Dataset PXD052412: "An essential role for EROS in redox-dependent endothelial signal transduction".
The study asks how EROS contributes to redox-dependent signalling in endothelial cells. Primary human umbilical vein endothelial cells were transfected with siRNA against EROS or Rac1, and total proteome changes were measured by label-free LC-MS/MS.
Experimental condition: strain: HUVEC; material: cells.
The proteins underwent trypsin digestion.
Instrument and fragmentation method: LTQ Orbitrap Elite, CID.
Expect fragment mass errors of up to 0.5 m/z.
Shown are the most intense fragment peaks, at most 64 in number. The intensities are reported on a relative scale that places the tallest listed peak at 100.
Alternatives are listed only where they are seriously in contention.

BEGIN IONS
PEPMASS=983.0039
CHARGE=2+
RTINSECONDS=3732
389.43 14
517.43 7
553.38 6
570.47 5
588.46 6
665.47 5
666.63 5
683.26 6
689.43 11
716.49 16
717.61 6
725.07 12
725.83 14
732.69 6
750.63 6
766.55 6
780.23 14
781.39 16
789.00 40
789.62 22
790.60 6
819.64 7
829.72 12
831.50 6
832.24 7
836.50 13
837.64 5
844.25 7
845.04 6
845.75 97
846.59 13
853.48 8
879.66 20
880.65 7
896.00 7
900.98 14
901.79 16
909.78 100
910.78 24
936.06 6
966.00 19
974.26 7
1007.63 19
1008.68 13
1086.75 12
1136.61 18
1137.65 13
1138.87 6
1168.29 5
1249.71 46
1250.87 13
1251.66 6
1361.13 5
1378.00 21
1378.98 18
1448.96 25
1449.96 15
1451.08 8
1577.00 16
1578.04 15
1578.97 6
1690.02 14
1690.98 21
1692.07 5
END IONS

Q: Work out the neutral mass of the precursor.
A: Mass (neutral) 1963.993 Da, computed as (m/z − 1.00728) × 2.

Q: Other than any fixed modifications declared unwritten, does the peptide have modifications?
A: No, none.

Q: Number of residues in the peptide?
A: 16 residues.

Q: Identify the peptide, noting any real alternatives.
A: KLHEEEIQELQAQIQE (confidence 0.99)

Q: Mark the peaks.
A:
389.43	y3
517.43	y4
570.47	y5-H2O
588.46	y5
716.49	y6
717.61	y6+i
725.07	b12^2
766.55	b6
789.00	b13^2
829.72	y7
845.75	b14^2
879.66	b7
880.65	b7+i
909.78	b15^2
974.26	parent-H2O^2
1007.63	b8
1008.68	b8+i
1086.75	y9
1136.61	b9
1137.65	b9+i
1249.71	b10
1250.87	b10+i
1378.00	b11
1378.98	b11+i
1448.96	b12
1449.96	b12+i
1577.00	b13
1578.04	b13+i
1690.02	b14

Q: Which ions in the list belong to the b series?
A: b6, b7, b8, b9, b10, b11, b12, b13, b14 and b15.

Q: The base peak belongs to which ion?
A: m/z 909.78 represents b15^2, namely the first 15 residues (KLHEEEIQELQAQIQ), charge 2+.

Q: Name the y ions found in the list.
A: y3, y4, y5, y6, y7 and y9.